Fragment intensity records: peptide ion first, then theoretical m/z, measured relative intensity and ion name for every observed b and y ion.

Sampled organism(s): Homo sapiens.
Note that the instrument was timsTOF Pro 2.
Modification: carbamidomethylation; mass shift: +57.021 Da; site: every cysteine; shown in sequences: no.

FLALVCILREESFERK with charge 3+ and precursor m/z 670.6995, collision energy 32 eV
261.160,62 (b2)
332.197,33 (b3)
579.325,50 (y4)
733.875,54 (y11^2)
783.409,89 (y12^2)
839.951,60 (y13^2)
875.469,100 (y14^2)
924.442,32 (y7)
932.011,55 (y15^2)
932.493,59 (b15^2)

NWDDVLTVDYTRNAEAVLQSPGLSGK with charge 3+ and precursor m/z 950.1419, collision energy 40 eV
301.130,78 (b2)
493.287,81 (y10^2)
531.183,56 (b4)
558.325,41 (y6)
630.252,50 (b5)
645.357,85 (y7)
743.336,45 (b6)
773.415,51 (y8)
844.384,76 (b7)
886.499,77 (y9)
932.429,86 (b16^2)
943.452,68 (b8)
953.487,89 (y18^2)
981.963,58 (b17^2)
1003.021,100 (y19^2)
1038.505,76 (b18^2)
1053.545,96 (y20^2)
1056.605,31 (y11)
1102.535,63 (b19^2)
1110.087,79 (y21^2)
1217.135,38 (y23^2)
1274.648,69 (y24^2)
1367.688,83 (y25^2)

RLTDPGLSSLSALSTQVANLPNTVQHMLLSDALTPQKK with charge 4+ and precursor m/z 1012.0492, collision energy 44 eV
486.267,37 (b4)
564.306,100 (b11^2)
601.367,45 (y5)
699.883,49 (b14^2)
785.488,32 (y7)
863.970,59 (b17^2)
956.510,29 (b19^2)
1011.046,53 (y18^2)
1013.052,57 (b20^2)
1067.588,30 (y19^2)
1127.605,26 (b11)
1160.128,35 (y21^2)
1198.643,50 (b12)
1209.662,13 (y22^2)
1311.727,13 (b13)

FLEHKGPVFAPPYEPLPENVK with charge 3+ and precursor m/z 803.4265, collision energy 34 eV
390.202,25 (b3)
454.753,14 (b8^2)
528.287,25 (b9^2)
563.806,38 (b10^2)
586.320,9 (y5)
612.332,38 (b11^2)
641.838,100 (y11^2)
655.356,13 (b5)
712.378,15 (b6)
742.390,20 (b13^2)
750.890,31 (y13^2)
796.456,18 (y7)
800.424,29 (y14^2)
806.912,34 (b14^2)
855.438,22 (b15^2)
877.462,21 (y16^2)
908.499,10 (b8)
911.980,26 (b16^2)
925.499,10 (y8)
960.506,16 (b17^2)
1010.039,23 (y18^2)
1055.567,13 (b9)
1074.560,21 (y19^2)
1088.562,19 (y9)
1126.604,50 (b10)
1131.583,21 (b20^2)
1185.615,14 (y10)
1282.668,22 (y11)

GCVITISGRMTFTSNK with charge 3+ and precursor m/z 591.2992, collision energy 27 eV
218.059,56 (b2)
317.128,27 (b3)
348.188,26 (y3)
430.212,39 (b4)
449.235,34 (y4)
521.261,60 (y9^2)
564.777,32 (y10^2)
596.304,25 (y5)
621.319,42 (y11^2)
671.843,100 (y12^2)
712.855,14 (b13^2)
728.385,88 (y13^2)
777.919,91 (y14^2)
828.392,18 (y7)
1128.547,17 (y10)
1176.586,24 (b11)

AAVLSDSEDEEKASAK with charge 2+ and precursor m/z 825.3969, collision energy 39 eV
242.150,55 (b3)
305.182,93 (y3)
355.234,45 (b4)
442.266,67 (b5)
504.314,70 (y5)
644.325,28 (b7)
773.368,100 (b8)
877.426,67 (y8)
1146.480,21 (b11)
1208.528,67 (y11)
1274.575,36 (b12)
1295.560,48 (y12)
1408.644,47 (y13)

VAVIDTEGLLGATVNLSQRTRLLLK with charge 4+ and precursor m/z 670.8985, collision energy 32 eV
270.181,22 (b3)
383.265,24 (b4)
498.292,38 (b5)
557.856,8 (y9^2)
599.340,3 (b6)
743.514,30 (y6)
771.478,30 (y13^2)
785.404,30 (b8)
806.996,50 (y14^2)
835.507,81 (y15^2)
892.049,30 (y16^2)
898.488,42 (b9)
948.591,34 (y17^2)
977.102,100 (y18^2)
1041.623,24 (y19^2)
1092.147,25 (y20^2)
1149.661,38 (y21^2)
1206.203,17 (y22^2)

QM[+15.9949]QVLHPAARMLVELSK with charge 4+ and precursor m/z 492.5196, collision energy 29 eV
234.145,8 (y2)
276.101,25 (b2)
347.229,23 (y3)
377.189,13 (b6^2)
476.271,34 (y4)
503.228,22 (b4)
523.805,24 (y9^2)
559.324,30 (y10^2)
575.340,27 (y5)
607.850,100 (y11^2)
616.312,25 (b5)
676.379,32 (y12^2)
688.424,27 (y6)
732.921,22 (y13^2)
819.464,23 (y7)
1117.640,6 (y10)
1214.693,14 (y11)

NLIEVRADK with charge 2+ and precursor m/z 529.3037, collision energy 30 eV
228.134,19 (b2)
341.218,34 (b3)
470.261,21 (b4)
489.278,36 (y4)
569.329,11 (b5)
588.346,60 (y5)
717.389,42 (y6)
725.430,8 (b6)
796.468,20 (b7)
830.473,100 (y7)
911.495,19 (b8)
943.557,20 (y8)

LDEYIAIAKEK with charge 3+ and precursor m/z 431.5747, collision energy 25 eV
294.689,73 (y5^2)
358.161,42 (b3)
404.250,43 (y3)
468.282,59 (y8^2)
475.287,45 (y4)
509.284,31 (b9^2)
521.224,60 (b4)
588.372,36 (y5)
590.316,53 (y10^2)
659.409,100 (y6)
772.493,34 (y7)
935.556,50 (y8)

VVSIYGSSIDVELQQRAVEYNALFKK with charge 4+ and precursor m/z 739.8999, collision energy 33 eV
286.176,60 (b3)
506.777,42 (y8^2)
619.345,51 (b6)
669.880,100 (y11^2)
720.440,48 (y6)
733.909,55 (y12^2)
854.481,66 (y14^2)
919.002,60 (y15^2)
923.489,27 (b17^2)
968.536,51 (y16^2)
1012.546,43 (y8)
1021.520,37 (b10)
1026.050,71 (y17^2)
1082.592,53 (y18^2)
1126.108,30 (y19^2)
1169.624,42 (y20^2)
1198.134,51 (y21^2)
1279.666,37 (y22^2)

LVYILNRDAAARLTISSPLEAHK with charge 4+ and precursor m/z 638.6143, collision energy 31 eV
213.160,24 (b2)
284.172,21 (y2)
347.698,67 (y6^2)
355.209,27 (y3)
376.223,18 (b3)
391.214,56 (y7^2)
434.730,31 (y8^2)
484.251,35 (y4)
489.307,42 (b4)
491.272,22 (y9^2)
597.336,20 (y5)
598.338,43 (y11^2)
602.391,22 (b5)
676.388,23 (y12^2)
694.388,100 (y6)
747.425,33 (y14^2)
781.420,27 (y7)
782.944,24 (y15^2)
785.957,29 (b14^2)
842.499,27 (b15^2)
868.452,23 (y8)
872.535,17 (b7)
886.015,47 (b16^2)
929.531,81 (b17^2)
1134.639,29 (b21^2)